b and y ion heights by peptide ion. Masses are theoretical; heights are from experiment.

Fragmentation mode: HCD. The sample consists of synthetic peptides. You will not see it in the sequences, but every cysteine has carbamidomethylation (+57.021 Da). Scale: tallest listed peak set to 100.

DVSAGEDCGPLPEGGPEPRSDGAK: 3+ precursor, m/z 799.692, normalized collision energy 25
	1012.953 : 100 y(20)^2
	648.813 : 78 y(13)^2
	1091.987 : 62 y(22)^2
	919.921 : 60 y(18)^2
	782.392 : 54 y(16)^2
	862.407 : 54 y(17)^2
	215.103 : 41 b(2)
	753.881 : 35 y(15)^2
	1048.471 : 28 y(21)^2
	984.442 : 21 y(19)^2
	302.135 : 20 b(3)
	535.765 : 15 y(11)^2
	730.384 : 9 y(7)
	275.171 : 8 y(3)
	1296.618 : 8 y(13)
	559.236 : 6 b(6)
	365.696 : 6 y(7)^2
	430.193 : 5 b(5)
	674.263 : 5 b(7)
	373.172 : 4 b(4)
	1070.522 : 4 y(11)
	507.254 : 3 y(10)^2

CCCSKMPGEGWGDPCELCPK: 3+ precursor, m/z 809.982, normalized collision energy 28
	903.406 : 100 y(7)
	1075.455 : 51 y(9)
	452.207 : 47 y(7)^2
	827.267 : 27 b(6)
	763.270 : 21 b(13)^2
	244.166 : 21 y(2)
	404.196 : 17 y(3)
	1018.433 : 15 y(8)
	1167.405 : 15 b(10)
	321.069 : 12 b(2)
	806.354 : 12 y(6)
	1110.384 : 11 b(9)
	696.226 : 10 b(5)
	517.280 : 6 y(4)
	1318.555 : 6 y(11)
	1054.439 : 5 y(18)^2
	705.757 : 5 b(12)^2
	974.424 : 5 y(17)^2
	481.099 : 5 b(3)
	147.113 : 4 y(1)
	646.323 : 4 y(5)
	555.695 : 4 b(9)^2
	1261.534 : 4 y(10)
	584.206 : 4 b(10)^2
	677.246 : 4 b(11)^2
	1525.533 : 3 b(13)
	631.271 : 3 y(10)^2

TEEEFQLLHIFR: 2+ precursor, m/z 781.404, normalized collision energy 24
	572.330 : 100 y(4)
	666.359 : 80 y(10)^2
	685.414 : 64 y(5)
	926.557 : 53 y(7)
	798.498 : 51 y(6)
	1073.625 : 47 y(8)
	322.187 : 41 y(2)
	435.271 : 40 y(3)
	231.098 : 39 b(2)
	489.183 : 32 b(4)
	1331.711 : 26 y(10)
	877.394 : 24 b(7)
	360.140 : 24 b(3)
	1127.537 : 23 b(9)
	1202.668 : 23 y(9)
	1240.621 : 21 b(10)
	601.838 : 21 y(9)^2
	990.478 : 18 b(8)
	175.119 : 18 y(1)
	764.310 : 16 b(6)
	537.316 : 13 y(8)^2
	730.880 : 13 y(11)^2
	636.251 : 11 b(5)
	1387.689 : 10 b(11)
	463.782 : 2 y(7)^2

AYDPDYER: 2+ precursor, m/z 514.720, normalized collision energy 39
	679.305 : 100 y(5)
	467.225 : 52 y(3)
	175.119 : 26 y(1)
	582.252 : 20 y(4)
	235.108 : 16 b(2)
	340.156 : 11 y(5)^2
	794.332 : 10 y(6)
	304.162 : 5 y(2)
	350.135 : 3 b(3)
	957.395 : 1 y(7)

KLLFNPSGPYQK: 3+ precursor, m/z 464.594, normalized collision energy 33
	592.309 : 100 y(5)
	679.341 : 54 y(6)
	388.701 : 51 y(7)^2
	616.382 : 44 b(5)
	502.339 : 40 b(4)
	147.113 : 36 y(1)
	535.287 : 35 y(4)
	355.270 : 29 b(3)
	776.394 : 25 y(7)
	275.171 : 23 y(2)
	268.147 : 20 y(4)^2
	438.235 : 19 y(3)
	242.186 : 7 b(2)
	296.658 : 5 y(5)^2
	519.256 : 4 y(9)^2
	308.694 : 4 b(5)^2
	857.488 : 2 b(8)
	623.335 : 1 b(11)^2
	400.737 : 1 b(7)^2
	800.466 : 1 b(7)
	357.221 : 1 b(6)^2
	890.437 : 1 y(8)
	632.340 : 1 y(11)^2
	1150.589 : 1 y(10)

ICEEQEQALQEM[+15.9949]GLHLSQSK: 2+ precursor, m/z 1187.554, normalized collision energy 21
	1145.562 : 100 y(10)
	449.235 : 95 y(4)
	699.378 : 94 y(6)
	1273.620 : 90 y(11)
	988.404 : 86 b(8)
	562.320 : 85 y(5)
	1050.997 : 80 y(18)^2
	1101.488 : 79 b(9)
	1016.519 : 76 y(9)
	789.308 : 72 b(6)
	869.484 : 63 y(8)
	917.367 : 60 b(7)
	1812.789 : 58 b(15)
	1386.705 : 49 y(12)
	1229.547 : 49 b(10)
	986.476 : 42 y(17)^2

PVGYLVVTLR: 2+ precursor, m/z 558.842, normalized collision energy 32
	920.556 : 100 y(8)
	197.128 : 37 b(2)
	700.472 : 30 y(6)
	587.388 : 26 y(5)
	1019.625 : 22 y(9)
	254.150 : 18 b(3)
	488.319 : 17 y(4)
	175.119 : 12 y(1)
	417.213 : 10 b(4)
	530.297 : 10 b(5)
	863.535 : 9 y(7)
	629.366 : 4 b(6)
	288.203 : 3 y(2)

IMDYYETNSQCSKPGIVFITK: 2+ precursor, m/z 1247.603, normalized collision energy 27
	874.540 : 100 y(8)
	508.313 : 47 y(4)
	1068.027 : 46 y(18)^2
	607.381 : 39 y(5)
	248.160 : 37 y(2)
	1125.541 : 32 y(19)^2
	1464.788 : 30 y(13)
	986.496 : 30 y(17)^2
	1578.831 : 28 y(14)
	361.245 : 26 y(3)
	1679.879 : 25 y(15)
	360.159 : 24 b(3)
	840.443 : 23 y(15)^2
	1986.894 : 19 b(17)
	1249.697 : 18 y(11)
	815.328 : 18 b(6)
	1620.667 : 16 b(13)
	1089.667 : 16 y(10)
	904.964 : 16 y(16)^2
	686.285 : 15 b(5)
	916.376 : 14 b(7)
	523.222 : 14 b(4)
	1191.061 : 14 y(20)^2
	1002.635 : 14 y(9)
	1808.921 : 13 y(16)
	1117.451 : 12 b(9)
	1030.419 : 9 b(8)

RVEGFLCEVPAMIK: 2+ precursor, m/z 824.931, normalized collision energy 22
	1090.535 : 100 b(9)
	559.327 : 74 y(5)
	1389.665 : 57 b(12)
	695.336 : 50 b(12)^2
	260.197 : 36 y(2)
	147.113 : 36 y(1)
	629.816 : 29 b(11)^2
	545.771 : 26 b(9)^2
	1258.625 : 25 b(11)
	385.219 : 22 b(3)
	658.396 : 19 y(6)
	751.878 : 18 b(13)^2